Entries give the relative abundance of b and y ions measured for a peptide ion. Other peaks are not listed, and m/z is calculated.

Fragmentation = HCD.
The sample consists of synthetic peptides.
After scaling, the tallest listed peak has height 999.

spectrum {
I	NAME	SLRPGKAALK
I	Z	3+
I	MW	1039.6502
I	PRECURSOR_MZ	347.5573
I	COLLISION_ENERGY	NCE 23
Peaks
147.1128 / 539 y1; 179.1159 / 80 b3(2+); 201.1234 / 200 b2; 201.6392 / 150 y4(2+); 260.1969 / 270 y2; 265.6867 / 100 y5(2+); 320.2005 / 160 b6(2+); 331.2340 / 310 y3
342.7238 / 180 y7(2+); 355.7190 / 200 b7(2+); 357.2245 / 450 b3; 391.2376 / 250 b8(2+); 402.2711 / 809 y4; 420.7743 / 999 y8(2+); 447.7796 / 320 b9(2+); 477.3164 / 569 y9(2+)
511.2987 / 380 b5; 587.3875 / 100 y6; 639.3937 / 370 b6; 684.4403 / 90 y7; 781.4679 / 110 b8
}

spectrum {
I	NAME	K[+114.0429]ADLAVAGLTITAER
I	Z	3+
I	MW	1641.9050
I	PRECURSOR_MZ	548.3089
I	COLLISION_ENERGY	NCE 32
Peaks
175.1190 / 140 y1; 304.1616 / 50 y2; 307.1689 / 20 b5(2+); 314.1823 / 40 b2; 356.7030 / 50 b6(2+); 375.1987 / 210 y3; 392.2216 / 80 b7(2+); 402.2347 / 20 y7(2+)
420.7323 / 50 b8(2+); 429.2092 / 50 b3; 476.2463 / 889 y4; 515.7982 / 40 y10(2+); 527.7982 / 60 b10(2+); 542.2933 / 130 b4; 589.3304 / 639 y5; 613.3304 / 599 b5
634.8641 / 100 b12(2+); 690.3781 / 999 y6; 712.3988 / 509 b6; 783.4359 / 150 b7; 803.4622 / 120 y7; 840.4574 / 529 b8; 860.4836 / 390 y8; 931.5208 / 170 y9
953.5414 / 80 b9; 1030.5891 / 260 y10; 1054.5891 / 30 b10
}

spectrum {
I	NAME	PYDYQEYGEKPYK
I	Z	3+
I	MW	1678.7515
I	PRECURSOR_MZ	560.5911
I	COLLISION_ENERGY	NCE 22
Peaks
147.1128 / 30 y1; 261.1234 / 120 b2; 268.1656 / 20 y4(2+); 361.1976 / 20 y6(2+); 376.1503 / 90 b3; 407.2289 / 30 y3; 442.7292 / 340 y7(2+); 535.3239 / 30 y4
539.2136 / 30 b4; 652.8115 / 160 y10(2+); 667.2722 / 40 b5; 710.3250 / 999 y11(2+); 721.3879 / 220 y6; 767.3303 / 70 b12(2+); 791.8566 / 629 y12(2+); 796.3148 / 260 b6
884.4512 / 140 y7; 1013.4938 / 40 y8; 1145.4421 / 20 b9
}

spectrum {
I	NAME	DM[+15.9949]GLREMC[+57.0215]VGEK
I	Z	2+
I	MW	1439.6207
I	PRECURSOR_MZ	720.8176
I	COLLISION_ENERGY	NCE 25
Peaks
147.1128 / 200 y1; 263.0696 / 20 b2; 276.1554 / 70 y2; 320.0911 / 30 b3; 333.1768 / 210 y3; 432.2453 / 60 y4; 505.1986 / 60 b8(2+); 583.2436 / 40 b10(2+)
589.2762 / 20 b5; 589.7864 / 60 y10(2+); 592.2759 / 50 y5; 647.7649 / 30 b11(2+); 663.3041 / 999 y11(2+); 718.3188 / 40 b6; 723.3164 / 60 y6; 849.3593 / 30 b7
852.3590 / 30 y7; 1009.3900 / 50 b8; 1108.4584 / 150 b9; 1165.4799 / 80 b10; 1294.5225 / 200 b11
}

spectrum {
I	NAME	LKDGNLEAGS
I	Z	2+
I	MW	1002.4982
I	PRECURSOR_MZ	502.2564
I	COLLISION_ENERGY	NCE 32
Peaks
106.0499 / 999 y1; 163.0713 / 949 y2; 234.1084 / 120 y3; 242.1863 / 240 b2; 528.2776 / 170 b5; 641.3617 / 220 b6; 770.4043 / 509 b7; 841.4414 / 180 b8
890.4214 / 200 y9
}

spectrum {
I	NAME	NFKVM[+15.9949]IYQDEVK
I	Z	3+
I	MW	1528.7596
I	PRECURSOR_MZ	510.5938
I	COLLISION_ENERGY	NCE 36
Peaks
147.1128 / 739 y1; 246.1812 / 719 y2; 262.1186 / 40 b2; 318.6623 / 40 b5(2+); 375.2238 / 260 y3; 489.2820 / 170 b4; 490.2508 / 629 y4; 521.2497 / 40 y8(2+)
618.3093 / 989 y5; 634.8314 / 130 y10(2+); 636.3174 / 340 b5; 708.3656 / 50 y11(2+); 749.4014 / 130 b6; 781.3727 / 999 y6; 894.4567 / 330 y7; 1041.4921 / 220 y8
1140.5605 / 50 y9
}

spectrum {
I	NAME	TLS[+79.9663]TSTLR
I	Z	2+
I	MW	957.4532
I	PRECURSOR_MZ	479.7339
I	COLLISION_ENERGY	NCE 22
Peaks
175.1190 / 100 y1; 215.1390 / 729 b2; 288.2030 / 70 y2; 382.1374 / 40 b3; 389.2507 / 60 y3; 429.2101 / 130 y7(2+); 476.2827 / 160 y4; 577.3304 / 180 y5
744.3287 / 999 y6
}

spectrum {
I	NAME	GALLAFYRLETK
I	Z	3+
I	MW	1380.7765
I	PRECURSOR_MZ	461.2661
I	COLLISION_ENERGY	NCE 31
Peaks
129.0659 / 190 b2; 147.1128 / 220 y1; 242.1499 / 270 b3; 248.1605 / 500 y2; 377.2031 / 30 y3; 405.2294 / 50 y6(2+); 478.7636 / 290 y7(2+); 490.2871 / 30 y4
514.2822 / 999 y8(2+); 570.8242 / 749 y9(2+); 627.3663 / 200 y10(2+); 646.3882 / 80 y5; 809.4516 / 330 y6; 956.5200 / 410 y7; 1027.5571 / 569 y8; 1140.6411 / 50 y9
}

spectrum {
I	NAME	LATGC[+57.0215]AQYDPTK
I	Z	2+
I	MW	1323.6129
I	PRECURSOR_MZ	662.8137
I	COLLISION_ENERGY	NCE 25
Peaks
147.1128 / 80 y1; 185.1284 / 559 b2; 248.1605 / 40 y2; 286.1761 / 190 b3; 343.1976 / 40 b4; 345.2133 / 719 y3; 460.2402 / 210 y4; 491.7186 / 150 y8(2+)
503.2282 / 60 b5; 520.2293 / 50 y9(2+); 570.7531 / 999 y10(2+); 574.2654 / 40 b6; 606.2717 / 190 y11(2+); 623.3035 / 250 y5; 702.3239 / 50 b7; 751.3621 / 190 y6
822.3992 / 310 y7; 865.3873 / 30 b8; 980.4142 / 110 b9; 982.4299 / 160 y8; 1039.4513 / 360 y9; 1140.4990 / 420 y10; 1178.5146 / 10 b11; 1211.5361 / 80 y11
}

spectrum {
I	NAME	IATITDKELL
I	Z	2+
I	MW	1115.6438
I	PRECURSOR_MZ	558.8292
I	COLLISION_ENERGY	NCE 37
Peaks
132.1019 / 370 y1; 185.1284 / 999 b2; 245.1860 / 110 y2; 286.1761 / 410 b3; 374.2286 / 20 y3; 436.7398 / 20 b8(2+); 493.2819 / 80 b9(2+); 500.3079 / 20 b5
502.3235 / 220 y4; 615.3348 / 30 b6; 617.3505 / 180 y5; 718.3981 / 490 y6; 743.4298 / 30 b7; 831.4822 / 100 y7; 872.4724 / 280 b8; 932.5299 / 90 y8
985.5565 / 70 b9; 1003.5670 / 60 y9
}

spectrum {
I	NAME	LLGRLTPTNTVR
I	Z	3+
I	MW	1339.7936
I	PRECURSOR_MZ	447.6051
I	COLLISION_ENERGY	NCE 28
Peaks
175.1190 / 40 y1; 227.1754 / 60 b2; 274.1874 / 20 y2; 327.7185 / 20 b6(2+); 344.1928 / 140 y6(2+); 375.2350 / 50 y3; 376.2449 / 20 b7(2+); 440.2980 / 20 b4
489.2780 / 170 y4; 553.3820 / 20 b5; 557.8200 / 999 y10(2+); 583.8482 / 10 b11(2+); 590.3256 / 100 y5; 614.3621 / 599 y11(2+); 654.4297 / 140 b6; 687.3784 / 160 y6
}